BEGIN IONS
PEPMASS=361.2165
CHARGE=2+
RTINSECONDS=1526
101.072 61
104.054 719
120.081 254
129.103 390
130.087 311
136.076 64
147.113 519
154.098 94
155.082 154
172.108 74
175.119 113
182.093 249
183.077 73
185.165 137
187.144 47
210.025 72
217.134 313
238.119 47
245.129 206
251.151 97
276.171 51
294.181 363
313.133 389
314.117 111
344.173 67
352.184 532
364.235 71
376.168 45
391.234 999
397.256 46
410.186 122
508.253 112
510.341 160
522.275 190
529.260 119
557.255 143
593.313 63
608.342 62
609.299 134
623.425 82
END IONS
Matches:
* VPPPSPK (about even, 60%)
Measured neutral mass: 720.418 Da
Labelled peaks: y1-H2O = 129.103, y1-NH3 = 130.087, y1 = 147.113, b3-H2O = 276.171, b3 = 294.181, b4 = 391.234

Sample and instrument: The material is from Homo sapiens. Recorded for this sample: strain: NB4; material: cells; extract: neutravidin pulldown of biotinylated proteins; method: BioID, label-free DDA, Q Exactive HF-X. Protein cleavage by trypsin. Dissociation method: HCD.